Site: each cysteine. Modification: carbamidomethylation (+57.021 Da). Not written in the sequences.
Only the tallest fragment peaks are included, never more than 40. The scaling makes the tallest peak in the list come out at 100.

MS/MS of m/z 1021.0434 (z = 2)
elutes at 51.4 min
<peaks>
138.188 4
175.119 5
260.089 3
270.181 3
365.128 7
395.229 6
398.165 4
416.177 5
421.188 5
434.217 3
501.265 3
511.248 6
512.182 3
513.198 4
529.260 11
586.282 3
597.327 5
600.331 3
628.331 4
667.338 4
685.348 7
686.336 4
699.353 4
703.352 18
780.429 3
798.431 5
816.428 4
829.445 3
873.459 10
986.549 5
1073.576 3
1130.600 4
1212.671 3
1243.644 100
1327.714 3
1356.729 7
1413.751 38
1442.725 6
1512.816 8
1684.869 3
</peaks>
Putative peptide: VGISGDVGLP[+15.9949]GSLGLP[+15.9949]GVAGMR
Certainty: 0.75
Alternative assignments: none in contention
Fragment ions: 175.119 = y(1) | 434.217 = y(4) | 703.352 = y(7) | 873.459 = y(9) | 986.549 = y(10) | 1073.576 = y(11) | 1130.600 = y(12) | 1243.644 = y(13) | 1356.729 = y(14) | 1413.751 = y(15) | 1512.816 = y(16) | 1684.869 = y(18) | 270.181 = b(3) | 529.260 = b(6) | 628.331 = b(7) | 685.348 = b(8) | 798.431 = b(9) | 511.248 = b(6)-H2O | 667.338 = b(8)-H2O | 780.429 = b(9)-H2O | 501.265 = a(6) | 600.331 = a(7) | 260.089 = internal-SGD

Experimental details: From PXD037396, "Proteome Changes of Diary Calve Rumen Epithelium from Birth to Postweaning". Organism: Bos taurus. Conditions of this sample: strain: Holstein; material: rumen epithelium. Digestion protease: trypsin. Instrument: Q Exactive HF (fragmentation by HCD).